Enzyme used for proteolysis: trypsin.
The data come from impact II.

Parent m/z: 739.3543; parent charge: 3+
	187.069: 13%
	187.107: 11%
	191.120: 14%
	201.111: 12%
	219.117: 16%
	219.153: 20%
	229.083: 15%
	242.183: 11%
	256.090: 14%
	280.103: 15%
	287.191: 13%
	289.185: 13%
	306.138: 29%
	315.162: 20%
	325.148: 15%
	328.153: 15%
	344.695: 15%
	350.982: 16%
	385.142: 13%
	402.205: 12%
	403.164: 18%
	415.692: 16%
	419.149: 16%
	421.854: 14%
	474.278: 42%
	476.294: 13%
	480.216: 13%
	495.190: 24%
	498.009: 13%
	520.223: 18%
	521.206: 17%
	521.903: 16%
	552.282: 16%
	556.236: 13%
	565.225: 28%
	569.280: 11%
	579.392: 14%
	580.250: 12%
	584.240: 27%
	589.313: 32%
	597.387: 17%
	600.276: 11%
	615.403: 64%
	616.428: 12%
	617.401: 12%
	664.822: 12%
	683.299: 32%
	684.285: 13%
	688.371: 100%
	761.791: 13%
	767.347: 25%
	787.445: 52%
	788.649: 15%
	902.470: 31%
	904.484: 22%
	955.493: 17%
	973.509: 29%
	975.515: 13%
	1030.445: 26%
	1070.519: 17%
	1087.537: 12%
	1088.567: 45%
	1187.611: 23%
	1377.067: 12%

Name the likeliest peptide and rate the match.
YDASFVFAEVNADVVDWIR
Match confidence: high, 99%

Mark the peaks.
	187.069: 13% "n/a"
	187.107: 11% "n/a"
	191.120: 14% "n/a"
	201.111: 12% "n/a"
	219.117: 16% "n/a"
	219.153: 20% "n/a"
	229.083: 15% "n/a"
	242.183: 11% "n/a"
	256.090: 14% "n/a"
	280.103: 15% "n/a"
	287.191: 13% "n/a"
	289.185: 13% "n/a"
	306.138: 29% "n/a"
	315.162: 20% "n/a"
	325.148: 15% "n/a"
	328.153: 15% "n/a"
	344.695: 15% "y_5^2"
	350.982: 16% "n/a"
	385.142: 13% "n/a"
	402.205: 12% "n/a"
	403.164: 18% "n/a"
	415.692: 16% "n/a"
	419.149: 16% "b_4-H2O"
	421.854: 14% "n/a"
	474.278: 42% "y_3"
	476.294: 13% "n/a"
	480.216: 13% "n/a"
	495.190: 24% "n/a"
	498.009: 13% "n/a"
	520.223: 18% "n/a"
	521.206: 17% "n/a"
	521.903: 16% "n/a"
	552.282: 16% "n/a"
	556.236: 13% "a_5"
	565.225: 28% "n/a"
	569.280: 11% "n/a"
	579.392: 14% "n/a"
	580.250: 12% "n/a"
	584.240: 27% "b_5"
	589.313: 32% "y_4"
	597.387: 17% "n/a"
	600.276: 11% "n/a"
	615.403: 64% "n/a"
	616.428: 12% "n/a"
	617.401: 12% "n/a"
	664.822: 12% "n/a"
	683.299: 32% "b_6"
	684.285: 13% "n/a"
	688.371: 100% "y_5"
	761.791: 13% "n/a"
	767.347: 25% "n/a"
	787.445: 52% "y_6"
	788.649: 15% "n/a"
	902.470: 31% "y_7"
	904.484: 22% "n/a"
	955.493: 17% "y_8-H2O"
	973.509: 29% "y_8"
	975.515: 13% "n/a"
	1030.445: 26% "b_9"
	1070.519: 17% "y_9-NH3"
	1087.537: 12% "y_9"
	1088.567: 45% "n/a"
	1187.611: 23% "n/a"
	1377.067: 12% "n/a"

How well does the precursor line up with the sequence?
Calc. m/z 739.3601, error -7.9 ppm.

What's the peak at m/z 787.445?
The ion y_6 gives the peak at m/z 787.445; it corresponds to the last 6 residues (VVDWIR), charge 1+.

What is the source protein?
Protein-glutamine gamma-glutamyltransferase 2 (Tgm2, Q9WVJ6), residues 388 to 406.

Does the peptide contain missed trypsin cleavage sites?
There are none.